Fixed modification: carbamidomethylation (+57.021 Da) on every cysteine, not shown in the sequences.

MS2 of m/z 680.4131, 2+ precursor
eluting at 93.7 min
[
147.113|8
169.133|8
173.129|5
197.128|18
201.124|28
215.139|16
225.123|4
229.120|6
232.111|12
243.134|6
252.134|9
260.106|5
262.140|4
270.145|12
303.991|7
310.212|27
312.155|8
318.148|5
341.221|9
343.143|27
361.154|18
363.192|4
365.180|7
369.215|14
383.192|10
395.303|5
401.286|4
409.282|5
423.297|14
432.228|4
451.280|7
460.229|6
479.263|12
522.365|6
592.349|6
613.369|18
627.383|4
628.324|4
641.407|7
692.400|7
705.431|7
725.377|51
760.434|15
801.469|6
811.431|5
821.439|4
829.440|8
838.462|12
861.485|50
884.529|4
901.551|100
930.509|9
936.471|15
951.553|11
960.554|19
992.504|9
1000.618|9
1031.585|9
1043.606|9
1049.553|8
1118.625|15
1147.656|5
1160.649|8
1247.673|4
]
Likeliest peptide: VLPVILPPMPQR (0.99)
Chemical formula: C64H110N16O14S
Theoretical neutral mass: 1358.8108 Da
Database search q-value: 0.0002
Source protein: Lutropin subunit beta (LHB, P04651)
Protein's organism: Bos taurus
Precursor neutral mass: 1358.812 Da
Stretches of unproven order: V1-P3, P8-R12
Peaks accounted for: [(310.212, "b3"), (363.192, "y6^2"), (409.282, "b4"), (522.365, "b5"), (628.324, "y5"), (725.377, "y6"), (821.439, "y7-17"), (838.462, "y7"), (951.553, "y8")]
Probable co-eluting peptide: ELSAVTFPDIIR [z=2] - b2 243.134, y3 401.286, y5 613.369, y6 760.434, y7 861.485, y8 960.554, y9 1031.585, y10 1118.625

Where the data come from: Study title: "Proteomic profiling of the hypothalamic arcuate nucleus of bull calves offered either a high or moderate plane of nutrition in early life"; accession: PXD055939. The sample was sourced from Bos taurus. The study asks how a high versus moderate plane of nutrition from 2 to 12 weeks of age affects the proteome of the hypothalamic arcuate nucleus in dairy bull calves, in the context of earlier reproductive development. Arcuate nucleus tissue was collected at 12 weeks of age from calves in both diet groups and analysed by label-free proteomics, alongside miRNA and mRNA sequencing. Conditions of this sample: material: hypothalamic arcuate nucleus. The proteins had been digested by trypsin. Fragmentation: HCD; instrument: Q Exactive HF.